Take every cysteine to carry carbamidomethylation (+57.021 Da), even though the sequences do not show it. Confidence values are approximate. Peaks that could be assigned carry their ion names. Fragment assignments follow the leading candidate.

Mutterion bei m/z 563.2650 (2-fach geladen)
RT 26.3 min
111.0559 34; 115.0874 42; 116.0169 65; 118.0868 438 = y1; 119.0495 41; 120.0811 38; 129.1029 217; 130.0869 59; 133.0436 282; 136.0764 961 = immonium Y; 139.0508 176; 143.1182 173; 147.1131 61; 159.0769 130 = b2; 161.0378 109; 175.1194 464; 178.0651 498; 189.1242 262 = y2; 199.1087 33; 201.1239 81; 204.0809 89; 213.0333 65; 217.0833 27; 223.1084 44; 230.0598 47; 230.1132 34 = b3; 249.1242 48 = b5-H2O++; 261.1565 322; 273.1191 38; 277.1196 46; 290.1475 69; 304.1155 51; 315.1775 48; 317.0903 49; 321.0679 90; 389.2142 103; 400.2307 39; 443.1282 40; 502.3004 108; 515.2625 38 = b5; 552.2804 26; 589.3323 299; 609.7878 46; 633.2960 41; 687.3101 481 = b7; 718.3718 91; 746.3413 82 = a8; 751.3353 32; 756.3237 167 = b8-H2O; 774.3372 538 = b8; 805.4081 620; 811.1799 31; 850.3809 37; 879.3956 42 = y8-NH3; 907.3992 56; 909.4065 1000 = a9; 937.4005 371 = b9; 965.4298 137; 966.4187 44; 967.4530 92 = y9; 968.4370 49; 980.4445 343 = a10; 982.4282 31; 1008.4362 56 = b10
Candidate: SAAERGDSYAV - 99%
PTMs: none; Molecular formula: C46H72N14O19; Calculated mass: 1124.5098 Da; Error: +5.0 ppm; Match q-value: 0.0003; Protein match: 4Fe-4S ferredoxin-type domain-containing protein (HMPREF9195_00940, A0AA87TF56); Location: 415-425; Order taken from the database: S1-A2, E4-R5, G6-D7

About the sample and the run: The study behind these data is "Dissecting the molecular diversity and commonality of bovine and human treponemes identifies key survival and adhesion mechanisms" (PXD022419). Sample details: organism: Treponema sp. T19; material: cell pellet. The proteins were cleaved with trypsin. The experiment used Q Exactive as its mass spectrometer.